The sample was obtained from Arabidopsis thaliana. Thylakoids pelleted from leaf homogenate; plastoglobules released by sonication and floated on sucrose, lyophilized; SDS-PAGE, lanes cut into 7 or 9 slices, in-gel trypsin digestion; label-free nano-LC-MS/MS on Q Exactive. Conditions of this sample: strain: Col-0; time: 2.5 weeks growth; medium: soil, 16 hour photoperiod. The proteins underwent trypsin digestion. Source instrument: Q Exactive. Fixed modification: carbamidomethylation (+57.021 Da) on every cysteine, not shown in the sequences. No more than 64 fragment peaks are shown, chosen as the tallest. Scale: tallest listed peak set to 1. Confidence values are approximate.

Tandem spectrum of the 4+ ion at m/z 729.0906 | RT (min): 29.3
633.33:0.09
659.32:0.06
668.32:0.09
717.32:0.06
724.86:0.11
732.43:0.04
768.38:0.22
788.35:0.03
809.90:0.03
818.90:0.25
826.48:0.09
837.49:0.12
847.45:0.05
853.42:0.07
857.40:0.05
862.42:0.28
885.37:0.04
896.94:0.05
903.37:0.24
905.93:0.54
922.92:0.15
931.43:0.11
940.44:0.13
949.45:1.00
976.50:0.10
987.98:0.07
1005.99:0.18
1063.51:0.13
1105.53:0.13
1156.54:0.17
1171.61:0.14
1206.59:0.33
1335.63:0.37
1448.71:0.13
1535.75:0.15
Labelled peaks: 659.32 = y11-H2O(2+), 668.32 = y11(2+), 717.32 = b8, 724.86 = y12(2+), 732.43 = y6, 768.38 = y13(2+), 788.35 = b9, 809.90 = y14-H2O(2+), 818.90 = y14(2+), 847.45 = y7, 853.42 = y15-H2O(2+), 862.42 = y15(2+), 885.37 = b10-H2O, 896.94 = y16-H2O(2+), 903.37 = b10, 905.93 = y16(2+), 940.44 = y17-H2O(2+), 949.45 = y17(2+), 976.50 = y8, 1005.99 = y18(2+), 1063.51 = y19(2+), 1105.53 = y9, 1156.54 = y21(2+), 1206.59 = y10, 1335.63 = y11, 1448.71 = y12, 1535.75 = y13
Best match: SAASVDADADLSSSTSLETEEDEKAKEK (0.99)
PTMs: none | Chemical formula: C117H193N31O55 | Precursor mass error: +2.6 ppm | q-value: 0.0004 | Protein: Ferredoxin-thioredoxin reductase subunit A2, chloroplastic (FTRA2, Q8LBP6) | Taxon: Arabidopsis thaliana | Precursor neutral mass: 2912.333 Da